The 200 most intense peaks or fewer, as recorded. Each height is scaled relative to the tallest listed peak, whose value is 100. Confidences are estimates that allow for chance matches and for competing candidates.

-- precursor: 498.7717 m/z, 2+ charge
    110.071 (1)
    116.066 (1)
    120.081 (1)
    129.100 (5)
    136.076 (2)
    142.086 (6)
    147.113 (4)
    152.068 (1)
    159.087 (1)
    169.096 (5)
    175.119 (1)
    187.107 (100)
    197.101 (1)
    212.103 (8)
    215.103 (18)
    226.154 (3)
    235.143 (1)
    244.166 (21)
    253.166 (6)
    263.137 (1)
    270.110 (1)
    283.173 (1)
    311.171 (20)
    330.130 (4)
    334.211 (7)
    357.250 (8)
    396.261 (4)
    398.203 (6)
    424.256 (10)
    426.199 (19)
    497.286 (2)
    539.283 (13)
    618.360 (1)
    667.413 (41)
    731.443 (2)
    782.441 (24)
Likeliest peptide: DVDPNVLPK
How sure: very high
Calculated monoisotopic mass: 995.5288 Da
Intensity explained: 82%
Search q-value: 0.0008
Labelled peaks: y1 at 147.11, a2 at 187.11, internal PN at 212.10, b2 at 215.10, y2-H2O at 226.15, y2 at 244.17, internal PNV at 311.17, b3 at 330.13, y6²⁺ at 334.21, y3 at 357.25, internal PNVL at 424.26, internal VDPN at 426.20, y6 at 667.41, y7 at 782.44

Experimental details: The protease used was trypsin.